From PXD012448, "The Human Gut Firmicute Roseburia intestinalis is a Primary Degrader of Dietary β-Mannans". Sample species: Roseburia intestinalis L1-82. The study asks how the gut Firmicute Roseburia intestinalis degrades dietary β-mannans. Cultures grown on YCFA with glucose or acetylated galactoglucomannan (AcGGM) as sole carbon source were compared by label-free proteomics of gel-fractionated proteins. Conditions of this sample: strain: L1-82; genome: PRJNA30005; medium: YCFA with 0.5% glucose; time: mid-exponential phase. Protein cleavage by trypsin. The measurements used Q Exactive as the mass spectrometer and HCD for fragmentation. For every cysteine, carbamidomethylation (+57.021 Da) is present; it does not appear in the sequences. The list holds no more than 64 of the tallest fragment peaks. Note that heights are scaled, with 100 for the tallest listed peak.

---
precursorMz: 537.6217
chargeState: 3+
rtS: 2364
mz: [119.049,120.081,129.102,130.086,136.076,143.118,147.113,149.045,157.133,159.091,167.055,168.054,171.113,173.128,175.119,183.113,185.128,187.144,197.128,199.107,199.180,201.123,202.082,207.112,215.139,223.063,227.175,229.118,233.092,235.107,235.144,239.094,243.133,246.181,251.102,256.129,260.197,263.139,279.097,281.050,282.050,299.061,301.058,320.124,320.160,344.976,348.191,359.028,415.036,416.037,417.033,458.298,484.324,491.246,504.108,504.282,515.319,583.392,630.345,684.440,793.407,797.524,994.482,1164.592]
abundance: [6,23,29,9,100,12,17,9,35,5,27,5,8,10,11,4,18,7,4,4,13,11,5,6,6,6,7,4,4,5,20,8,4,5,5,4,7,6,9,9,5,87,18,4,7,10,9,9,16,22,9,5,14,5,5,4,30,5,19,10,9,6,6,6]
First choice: ALYVGLSNYDGPTLK [99%]
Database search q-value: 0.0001
From protein: L-glyceraldehyde 3-phosphate reductase (gpr_2, C7G8F9)
Protein positions: 161-175
Species: Roseburia intestinalis
Order not fixed by the main ion series: A1-L2, S7-N8, P12-T13
Matched peaks: 147.113 (y1), 260.197 (y2), 458.298 (y4), 515.319 (y5), 630.345 (y6), 793.407 (y7), 994.482 (y9), 1164.592 (y11), 185.128 (b2), 348.191 (b3), 504.282 (b5), 129.102 (y1-18), 130.086 (y1-17), 157.133 (a2), 256.129 (int GPT), 320.160 (int YVG), 136.076 (imm(Y))
Looks chimeric with: YDLTVPLVR/2 at m/z 538.31, with 175.119 (y1), 279.097 (b2), 484.324 (y4), 583.392 (y5), 684.440 (y6), 797.524 (y7)